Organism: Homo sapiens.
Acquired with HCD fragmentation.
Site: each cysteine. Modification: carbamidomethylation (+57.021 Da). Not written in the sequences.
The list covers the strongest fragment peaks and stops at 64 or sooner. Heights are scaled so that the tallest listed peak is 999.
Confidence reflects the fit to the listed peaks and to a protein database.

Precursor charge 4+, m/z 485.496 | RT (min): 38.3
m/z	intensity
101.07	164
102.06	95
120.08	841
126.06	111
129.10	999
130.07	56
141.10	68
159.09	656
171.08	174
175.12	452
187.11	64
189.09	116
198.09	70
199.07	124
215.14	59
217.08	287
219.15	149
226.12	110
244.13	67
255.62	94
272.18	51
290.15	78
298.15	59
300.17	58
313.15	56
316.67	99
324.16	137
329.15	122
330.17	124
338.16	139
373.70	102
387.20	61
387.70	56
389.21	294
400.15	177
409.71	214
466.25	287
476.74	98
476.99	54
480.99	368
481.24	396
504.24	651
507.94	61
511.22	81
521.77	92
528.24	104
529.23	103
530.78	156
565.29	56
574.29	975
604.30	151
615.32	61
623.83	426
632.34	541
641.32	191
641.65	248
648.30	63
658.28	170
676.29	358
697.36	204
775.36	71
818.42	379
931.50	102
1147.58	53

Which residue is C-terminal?
R = arginine.

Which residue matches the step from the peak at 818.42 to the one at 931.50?
Gap of 113.08 observed, consistent with residue mass 113.08 for leucine or isoleucine (L/I).

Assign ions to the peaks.
175.12 (y(1)), 290.15 (y(2)), 389.21 (y(3)), 504.24 (y(4)), 632.34 (y(5)), 316.67 (y(5)(2+)), 818.42 (y(6)), 409.71 (y(6)(2+)), 931.50 (y(7)), 466.25 (y(7)(2+)), 530.78 (y(8)(2+)), 1147.58 (y(9)), 574.29 (y(9)(2+)), 623.83 (y(10)(2+)), 697.36 (y(11)(2+)), 507.94 (y(12)(3+)), 604.30 (y(15)(3+)), 615.32 (y(5)-NH3), 521.77 (y(8)-H2O(2+)), 565.29 (y(9)-H2O(2+)), 198.09 (b(2)-H2O), 199.07 (b(2)-NH3), 400.15 (b(4)-H2O), 528.24 (b(5)-H2O), 529.23 (b(5)-NH3), 676.29 (b(6)-NH3), 338.16 (b(6)-H2O(2+)), 775.36 (b(7)-NH3), 387.70 (b(7)-H2O(2+)), 101.07 (a(1)), 480.99 (p-H2O(4+)), 481.24 (p-NH3(4+)), 187.11 (int VS), 189.09 (int SE-CO), 217.08 (int SE), 244.13 (int DK), 272.18 (int LW-CO), 300.17 (int LW), 330.17 (int SEL), 102.06 (immonium E), 120.08 (immonium F), 159.09 (immonium W)

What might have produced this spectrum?
QSSDKFVSELWKDVDR [99%]

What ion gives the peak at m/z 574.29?
At m/z 574.29 the ion is y(9)(2+), which denotes the last 9 residues (SELWKDVDR), charge 2+.

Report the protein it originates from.
Myosin-9 (MYH9, P35579), residues 602 to 617.

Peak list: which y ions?
y1, y2, y3, y4, y5, y6, y7, y8, y9, y10, y11, y12 and y15.